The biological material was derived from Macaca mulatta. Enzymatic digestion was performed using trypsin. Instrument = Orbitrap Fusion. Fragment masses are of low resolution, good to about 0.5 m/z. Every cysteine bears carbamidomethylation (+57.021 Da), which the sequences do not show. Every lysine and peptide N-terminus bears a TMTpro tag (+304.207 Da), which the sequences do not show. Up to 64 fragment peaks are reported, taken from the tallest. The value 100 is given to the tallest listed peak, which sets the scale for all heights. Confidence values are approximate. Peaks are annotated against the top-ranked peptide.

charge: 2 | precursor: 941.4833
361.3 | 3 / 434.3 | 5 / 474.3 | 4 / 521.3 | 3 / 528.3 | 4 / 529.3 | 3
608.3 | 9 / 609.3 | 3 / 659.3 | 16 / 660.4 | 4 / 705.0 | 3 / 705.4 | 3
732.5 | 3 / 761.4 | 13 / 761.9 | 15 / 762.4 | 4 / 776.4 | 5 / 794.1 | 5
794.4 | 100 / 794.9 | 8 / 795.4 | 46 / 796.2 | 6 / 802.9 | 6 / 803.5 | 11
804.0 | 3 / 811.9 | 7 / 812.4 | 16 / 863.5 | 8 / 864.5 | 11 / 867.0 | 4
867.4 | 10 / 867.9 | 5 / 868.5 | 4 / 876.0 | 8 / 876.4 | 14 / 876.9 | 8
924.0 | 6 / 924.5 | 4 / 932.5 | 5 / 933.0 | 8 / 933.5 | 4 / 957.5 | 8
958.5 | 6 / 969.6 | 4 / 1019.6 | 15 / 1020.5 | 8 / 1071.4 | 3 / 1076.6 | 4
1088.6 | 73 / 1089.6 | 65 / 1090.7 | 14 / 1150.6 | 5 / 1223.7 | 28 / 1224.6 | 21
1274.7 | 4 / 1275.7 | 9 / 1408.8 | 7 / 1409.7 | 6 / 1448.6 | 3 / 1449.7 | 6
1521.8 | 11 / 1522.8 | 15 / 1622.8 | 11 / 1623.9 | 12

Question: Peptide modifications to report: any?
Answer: No modifications to list.

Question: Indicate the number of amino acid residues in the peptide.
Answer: 14 amino acid residues.

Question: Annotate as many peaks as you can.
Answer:
  361.3 y3
  434.3 b1
  474.3 y4
  521.3 b2
  608.3 b3
  609.3 b3 iso1
  659.3 y6
  660.4 y6 iso1
  776.4 b4-18
  794.4 b4
  863.5 y8
  932.5 parent-18^2
  1019.6 b6
  1020.5 b6 iso1
  1076.6 b7
  1088.6 y10
  1223.7 b8
  1224.6 b8 iso1
  1274.7 y11
  1408.8 b10
  1409.7 b10 iso1
  1448.6 y13
  1521.8 b11
  1622.8 b12
  1623.9 b12 iso1

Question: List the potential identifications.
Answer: ESSWPQGFGQLTQL
Estimated confidence: very high

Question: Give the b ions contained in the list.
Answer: b1, b2, b3, b4, b6, b7, b8, b10, b11 and b12.

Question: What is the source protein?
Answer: acid phosphatase (ACP3, F7FVP6), residues 60 to 73; the same sequence is also encoded elsewhere (other genes: 2).

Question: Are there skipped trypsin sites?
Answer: No missed sites.

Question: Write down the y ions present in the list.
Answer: y3, y4, y6, y8, y10, y11 and y13.